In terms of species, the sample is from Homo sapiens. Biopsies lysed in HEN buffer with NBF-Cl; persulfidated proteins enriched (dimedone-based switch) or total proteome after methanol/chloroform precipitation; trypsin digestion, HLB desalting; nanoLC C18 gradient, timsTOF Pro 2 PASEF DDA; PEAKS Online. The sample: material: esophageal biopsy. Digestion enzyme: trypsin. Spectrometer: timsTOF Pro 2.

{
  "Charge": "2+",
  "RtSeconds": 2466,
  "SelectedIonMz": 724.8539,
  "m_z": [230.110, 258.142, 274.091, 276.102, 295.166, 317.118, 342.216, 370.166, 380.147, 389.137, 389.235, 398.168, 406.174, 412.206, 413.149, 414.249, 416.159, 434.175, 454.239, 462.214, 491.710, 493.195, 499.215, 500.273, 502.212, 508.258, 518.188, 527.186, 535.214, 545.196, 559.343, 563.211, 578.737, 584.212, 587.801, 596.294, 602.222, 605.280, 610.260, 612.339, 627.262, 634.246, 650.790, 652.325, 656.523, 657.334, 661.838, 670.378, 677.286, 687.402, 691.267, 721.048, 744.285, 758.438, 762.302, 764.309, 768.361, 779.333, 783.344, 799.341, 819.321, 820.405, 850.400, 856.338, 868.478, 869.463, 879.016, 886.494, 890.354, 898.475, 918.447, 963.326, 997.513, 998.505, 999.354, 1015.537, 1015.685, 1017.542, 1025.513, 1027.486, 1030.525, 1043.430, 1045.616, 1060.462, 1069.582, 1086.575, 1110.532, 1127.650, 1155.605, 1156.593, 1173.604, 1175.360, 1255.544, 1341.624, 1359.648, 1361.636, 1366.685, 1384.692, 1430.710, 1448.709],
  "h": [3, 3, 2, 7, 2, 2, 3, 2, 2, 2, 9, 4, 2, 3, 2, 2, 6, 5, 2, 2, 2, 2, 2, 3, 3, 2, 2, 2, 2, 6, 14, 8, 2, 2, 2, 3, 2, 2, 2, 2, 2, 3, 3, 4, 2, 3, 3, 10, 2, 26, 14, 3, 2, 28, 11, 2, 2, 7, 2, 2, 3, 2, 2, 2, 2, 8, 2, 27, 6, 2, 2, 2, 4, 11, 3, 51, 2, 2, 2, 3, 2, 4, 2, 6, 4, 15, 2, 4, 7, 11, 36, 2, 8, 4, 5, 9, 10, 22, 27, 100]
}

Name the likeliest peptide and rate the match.
AGM(ox)SAEQAQGLLEK, probability 0.99

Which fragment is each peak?
y3 389.235
y5 559.343
y6 687.402
y7 758.438
y8 886.494
y9 1015.537
y10 1086.575
y11 1173.604
b3 276.102
b6 563.211
b7 691.267
b8 762.302
b9 890.354
b11 1060.462
y2-H2O 258.142
y6-NH3 670.378
y8-H2O 868.478
y8-NH3 869.463
y9-NH3 998.505
y11-H2O 1155.605
y13-H2O 1359.648
b5-H2O 416.159
b6-CH4SO 499.215
b6-H2O 545.196
b11-NH3 1043.430
a6 535.214